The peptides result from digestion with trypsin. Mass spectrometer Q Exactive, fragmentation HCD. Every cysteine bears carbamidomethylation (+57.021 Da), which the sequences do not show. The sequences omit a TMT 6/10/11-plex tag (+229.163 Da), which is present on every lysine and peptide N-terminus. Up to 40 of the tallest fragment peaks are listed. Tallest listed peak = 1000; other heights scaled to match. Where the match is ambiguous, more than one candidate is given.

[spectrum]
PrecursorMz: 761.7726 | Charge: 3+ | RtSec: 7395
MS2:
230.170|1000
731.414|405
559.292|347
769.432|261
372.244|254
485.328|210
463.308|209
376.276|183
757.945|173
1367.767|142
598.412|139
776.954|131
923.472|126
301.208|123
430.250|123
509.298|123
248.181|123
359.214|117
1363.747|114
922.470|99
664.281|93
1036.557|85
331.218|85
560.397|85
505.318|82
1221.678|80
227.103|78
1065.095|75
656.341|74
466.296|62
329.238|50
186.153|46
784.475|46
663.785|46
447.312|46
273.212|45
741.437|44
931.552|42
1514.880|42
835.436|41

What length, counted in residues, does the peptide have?
14 residues in total.

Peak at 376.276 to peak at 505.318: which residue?
The residue mass of glutamate (E) is 129.043, which matches the gap of 129.042.

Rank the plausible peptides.
EAEPIPETVKPEEK, probability 0.99

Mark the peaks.
y1 376.28, y2 505.32, y4 731.41, y9 1514.88, y9^2+ 757.95, b1 359.21, b2 430.25, b3 559.29, b4 656.34, b5 769.43, b10^2+ 776.95, a1 331.22, a5 741.44, internal-PETVK 784.48, intact tag 230.17
Probably mixed in: AAIISAEGDSK/2 at m/z 760.44, with b2 372.24, y2 463.31, b3 485.33, b4 598.41, y6 835.44, y7 922.47